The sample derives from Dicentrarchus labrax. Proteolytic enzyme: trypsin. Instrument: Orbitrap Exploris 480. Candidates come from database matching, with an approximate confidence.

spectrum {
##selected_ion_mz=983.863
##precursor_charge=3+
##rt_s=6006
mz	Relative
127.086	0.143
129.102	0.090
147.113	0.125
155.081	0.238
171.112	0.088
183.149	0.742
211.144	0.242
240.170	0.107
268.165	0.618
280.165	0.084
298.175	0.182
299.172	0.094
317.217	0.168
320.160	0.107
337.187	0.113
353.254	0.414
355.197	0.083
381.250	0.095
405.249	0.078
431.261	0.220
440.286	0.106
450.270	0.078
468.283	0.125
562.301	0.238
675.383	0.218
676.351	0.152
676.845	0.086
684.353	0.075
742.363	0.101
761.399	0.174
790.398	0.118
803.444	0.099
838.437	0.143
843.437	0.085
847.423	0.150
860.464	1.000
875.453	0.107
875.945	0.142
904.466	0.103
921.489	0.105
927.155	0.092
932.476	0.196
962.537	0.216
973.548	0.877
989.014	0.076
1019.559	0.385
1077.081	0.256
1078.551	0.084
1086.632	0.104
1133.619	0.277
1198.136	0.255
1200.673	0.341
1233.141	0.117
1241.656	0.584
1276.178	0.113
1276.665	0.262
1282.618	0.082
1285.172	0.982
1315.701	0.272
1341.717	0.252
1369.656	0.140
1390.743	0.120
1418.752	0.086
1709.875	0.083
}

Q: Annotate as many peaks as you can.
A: y1 +K = 147.113 | y3 +GL = 317.217 | y4 +N = 431.261 | y5 +M = 562.301 | y6 +L = 675.383 | y7 +Q = 803.444 | y8 +G = 860.464 | y9 +I = 973.548 | y10 +I = 1086.632 | y11 +N = 1200.673 | y12 +D = 1315.701 | y17²⁺ = 962.537 | y18²⁺ +N = 1019.559 | y19²⁺ +D = 1077.081 | y20²⁺ +L = 1133.619 | y21²⁺ +E = 1198.136 | y22²⁺ +S = 1241.656 | y23²⁺ +S = 1285.172 | y24²⁺ +L = 1341.717 | y25³⁺ +P = 927.155 | y26²⁺ +G = 1418.752 | b2 +LG = 171.112 | b3 +P = 268.165 | b4 +L = 381.250 | b5 +S = 468.283 | b7 +SE = 684.353 | b14²⁺ = 761.399 | b16²⁺ +ID = 875.453 | b17²⁺ +N = 932.476 | b18²⁺ +I = 989.014 | y1-H2O = 129.102 | y8-NH3 = 843.437 | y22-NH3²⁺ = 1233.141 | y23-NH3²⁺ = 1276.665 | b5-H2O = 450.270 | a3 = 240.170 | a4 = 353.254 | a5 = 440.286 | GP-CO internal = 127.086 | GP internal = 155.081 | PL-CO internal = 183.149 | PL internal = 211.144 | PLS-H2O internal = 280.165 | PLS internal = 298.175 | IGQ internal = 299.172 | GPLS internal = 355.197

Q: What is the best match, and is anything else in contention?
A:
#1 LGPLSSELDNPLREIDNIIGQLMNGLK (0.99)